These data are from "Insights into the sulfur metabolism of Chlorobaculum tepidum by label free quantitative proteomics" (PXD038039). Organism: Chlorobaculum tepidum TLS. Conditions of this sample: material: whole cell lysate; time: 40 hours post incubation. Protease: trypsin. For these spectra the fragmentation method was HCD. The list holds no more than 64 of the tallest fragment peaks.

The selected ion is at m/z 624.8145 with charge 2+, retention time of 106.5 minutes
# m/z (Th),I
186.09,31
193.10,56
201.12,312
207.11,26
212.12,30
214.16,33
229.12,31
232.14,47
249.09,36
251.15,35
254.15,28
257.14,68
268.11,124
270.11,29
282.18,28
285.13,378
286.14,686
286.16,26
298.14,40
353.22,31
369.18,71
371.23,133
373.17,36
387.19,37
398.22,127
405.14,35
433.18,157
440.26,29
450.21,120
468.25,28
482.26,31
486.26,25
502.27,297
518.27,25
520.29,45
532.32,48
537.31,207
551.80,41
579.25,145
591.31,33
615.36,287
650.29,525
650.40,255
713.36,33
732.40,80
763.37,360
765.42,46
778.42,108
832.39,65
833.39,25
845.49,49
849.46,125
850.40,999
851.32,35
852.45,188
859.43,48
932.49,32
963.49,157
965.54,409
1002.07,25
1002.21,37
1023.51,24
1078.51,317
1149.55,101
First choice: VADISLAEW(diox)GR
Conf.: high, 90%
Modified residues: dioxidation on W9
Elemental formula: C54H85N15O19
Matched intensity: 52%
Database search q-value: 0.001
From protein: Adenosylhomocysteinase (ahcY, Q8KEG8)
Protein positions: 12-22
Taxon: Chlorobaculum tepidum
Observed mass: 1247.614 Da
Peak labels:
- y2 +GR, 232.14
- y3 +W(diox), 450.21
- y4 +E, 579.25
- y5 +A, 650.29
- y6 +L, 763.37
- y7 +S, 850.40
- y8 +I, 963.49
- y9 +D, 1078.51
- y10 +A, 1149.55
- b3 +VAD, 286.14
- b5 +IS, 486.26
- y3-17, 433.18
- y7-18, 832.39
- y7-17, 833.39
- b5-18, 468.25
- int IS, 201.12
- int DI, 229.12
- int ADIS, 387.19
- int EW(diox)G, 405.14